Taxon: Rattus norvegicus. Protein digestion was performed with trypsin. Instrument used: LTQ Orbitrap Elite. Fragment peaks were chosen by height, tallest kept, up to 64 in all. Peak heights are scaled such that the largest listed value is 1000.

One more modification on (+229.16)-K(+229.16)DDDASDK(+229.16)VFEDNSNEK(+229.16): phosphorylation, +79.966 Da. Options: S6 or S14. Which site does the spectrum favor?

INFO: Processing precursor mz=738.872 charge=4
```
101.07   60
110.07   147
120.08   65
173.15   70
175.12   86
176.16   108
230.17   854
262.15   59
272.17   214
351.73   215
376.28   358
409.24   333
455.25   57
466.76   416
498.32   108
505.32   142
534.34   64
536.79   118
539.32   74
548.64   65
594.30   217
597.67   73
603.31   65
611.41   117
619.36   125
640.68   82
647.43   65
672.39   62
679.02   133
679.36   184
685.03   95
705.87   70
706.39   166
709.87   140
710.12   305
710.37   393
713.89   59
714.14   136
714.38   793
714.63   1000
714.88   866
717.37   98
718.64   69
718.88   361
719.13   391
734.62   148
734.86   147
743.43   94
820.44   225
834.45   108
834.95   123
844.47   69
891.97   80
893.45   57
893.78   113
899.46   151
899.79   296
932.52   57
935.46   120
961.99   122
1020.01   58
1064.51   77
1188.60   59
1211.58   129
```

The site is S6, that is, (+229.16)-K(+229.16)DDDAS(+79.97)DK(+229.16)VFEDNSNEK(+229.16). Modification at S6 explains y4 at 706.39, y5 at 820.44 and y8 at 1211.58; modification at S14 does not.

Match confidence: 99%
Marked peaks: 120.08 (immonium F) | 230.17 (intact tag) | 351.73 (b2 2+) | 376.28 (y1) | 409.24 (b3 2+) | 466.76 (b4 2+) | 505.32 (y2) | 536.79 (b6-H3PO4 2+) | 594.30 (b7-H3PO4 2+) | 619.36 (y3) | 706.39 (y4) | 714.38 (precursor-H3PO4 4+) | 714.63 (precursor-H3PO4 4+ iso1) | 714.88 (precursor-H3PO4 4+ iso2) | 734.62 (precursor-NH3 4+) | 734.86 (precursor-NH3 4+ iso1) | 820.44 (y5) | 834.45 (y10 2+) | 834.95 (y10 2+ iso1) | 891.97 (y11 2+) | 935.46 (y6) | 961.99 (y13-H3PO4 2+) | 1064.51 (y7) | 1211.58 (y8)